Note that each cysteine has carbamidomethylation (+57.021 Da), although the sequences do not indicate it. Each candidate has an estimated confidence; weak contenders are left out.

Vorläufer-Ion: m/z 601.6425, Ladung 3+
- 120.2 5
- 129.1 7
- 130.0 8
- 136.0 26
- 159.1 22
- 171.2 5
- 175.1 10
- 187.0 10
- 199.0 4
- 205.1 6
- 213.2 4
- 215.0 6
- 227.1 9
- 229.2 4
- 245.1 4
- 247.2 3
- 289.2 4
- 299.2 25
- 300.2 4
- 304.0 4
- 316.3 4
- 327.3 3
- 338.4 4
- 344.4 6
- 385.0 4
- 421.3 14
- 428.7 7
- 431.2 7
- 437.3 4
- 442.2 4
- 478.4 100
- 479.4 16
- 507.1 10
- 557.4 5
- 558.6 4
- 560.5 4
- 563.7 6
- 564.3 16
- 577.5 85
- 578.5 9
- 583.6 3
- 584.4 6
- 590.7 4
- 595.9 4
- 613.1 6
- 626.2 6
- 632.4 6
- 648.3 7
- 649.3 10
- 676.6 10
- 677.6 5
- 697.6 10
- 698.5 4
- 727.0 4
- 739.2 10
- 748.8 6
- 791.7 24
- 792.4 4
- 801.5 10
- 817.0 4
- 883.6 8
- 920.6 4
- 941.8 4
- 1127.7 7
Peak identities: F immonium at 120.2 | W immonium at 159.1 | y1 at 175.1 | a2 at 299.2 | b2 at 327.3 | y3 at 421.3 | b3-H2O at 437.3 | y4 at 478.4 | y4 M+1 at 479.4 | b7²⁺ at 507.1 | y5-NH3 at 560.5 | b8²⁺ at 564.3 | y5 at 577.5 | y5 M+1 at 578.5 | b4 at 584.4 | y6 at 676.6 | y6 M+1 at 677.6 | b5 at 697.6 | b5 M+1 at 698.5 | y12²⁺ at 739.2 | y7 at 791.7 | b6 at 883.6 | y8 at 920.6 | b8 at 1127.7
Proposed peptides: {"YYKELWEDVVGFVR": 0.99}
Chemical formula: C87H123N19O23
Monoisotopic mass: 1801.9039 Da
Mass error: +1.0 ppm
Explained intensity: 63%
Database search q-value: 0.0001
Organism: Methylorubrum extorquens
Measured neutral mass: 1801.906 Da
Order not fixed by the main ion series: K3-E4, F12-V13

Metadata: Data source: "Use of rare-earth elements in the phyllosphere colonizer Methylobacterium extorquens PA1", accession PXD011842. The origin of the sample is Methylorubrum extorquens PA1. The sample: strain: PA1; material: bacterial cells. Proteins were proteolysed with trypsin. The instrument was Orbitrap Fusion, and the fragmentation method was HCD. Low-resolution MS/MS; allow 0.5 m/z on fragment masses.